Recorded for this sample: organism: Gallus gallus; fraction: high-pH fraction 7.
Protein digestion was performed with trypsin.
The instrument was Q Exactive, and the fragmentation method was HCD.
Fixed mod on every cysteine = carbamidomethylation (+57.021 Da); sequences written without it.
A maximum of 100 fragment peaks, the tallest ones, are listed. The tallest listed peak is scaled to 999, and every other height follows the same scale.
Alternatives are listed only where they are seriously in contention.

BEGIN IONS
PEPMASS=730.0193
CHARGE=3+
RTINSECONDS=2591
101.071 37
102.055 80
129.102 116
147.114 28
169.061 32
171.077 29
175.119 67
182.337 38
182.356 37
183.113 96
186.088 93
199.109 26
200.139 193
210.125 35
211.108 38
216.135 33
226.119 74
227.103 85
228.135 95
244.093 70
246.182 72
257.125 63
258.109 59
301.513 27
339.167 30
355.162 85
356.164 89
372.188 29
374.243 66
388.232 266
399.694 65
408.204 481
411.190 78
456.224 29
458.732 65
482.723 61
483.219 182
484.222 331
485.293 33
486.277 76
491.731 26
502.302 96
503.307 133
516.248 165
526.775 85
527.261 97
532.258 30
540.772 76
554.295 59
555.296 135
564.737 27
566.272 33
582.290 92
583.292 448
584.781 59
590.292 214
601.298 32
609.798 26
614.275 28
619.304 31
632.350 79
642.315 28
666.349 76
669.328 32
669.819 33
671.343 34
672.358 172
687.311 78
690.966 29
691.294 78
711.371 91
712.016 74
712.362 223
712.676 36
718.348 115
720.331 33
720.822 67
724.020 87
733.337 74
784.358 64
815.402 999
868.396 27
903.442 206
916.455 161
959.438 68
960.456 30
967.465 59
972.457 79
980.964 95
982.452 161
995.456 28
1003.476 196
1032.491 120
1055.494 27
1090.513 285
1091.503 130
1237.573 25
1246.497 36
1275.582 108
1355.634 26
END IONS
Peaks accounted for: 101.071 -> a1; 102.055 -> Imm-E; 175.119 -> y1; 199.109 -> int. TP; 200.139 -> a2; 210.125 -> b2-18; 211.108 -> b2-17; 216.135 -> int. SK; 226.119 -> int. PQ; 227.103 -> int. PE; 228.135 -> b2; 339.167 -> b3-18; 388.232 -> y4; 399.694 -> y8-17^2+; 408.204 -> y8^2+; 458.732 -> y9^2+; 491.731 -> b9-17^2+; 540.772 -> b10-18^2+; 554.295 -> b5-18; 584.781 -> b11-17^2+; 590.292 -> y6; 614.275 -> int. PESNVS; 718.348 -> y7; 724.020 -> prec-18^3+; 815.402 -> y8; 916.455 -> y9; 972.457 -> y19-17^2+; 980.964 -> y19^2+; 982.452 -> b9-17; 1003.476 -> y10; 1090.513 -> y11; 1355.634 -> b13-18
Top hit: QVESKPESNVSSTPQSN(+0.98)GGVR, 0.90
Mods: deamidation on N17
Molecular formula: C88H146N28O37
Monoisotopic mass: 2187.0404 Da
Error: -2.0 ppm
Explained intensity: 44%
Bonds covered: 9 of 20
Neutral mass: 2187.036 Da
Order taken from the database: Q1-V2, E3-V10, S16-N17, G18-V20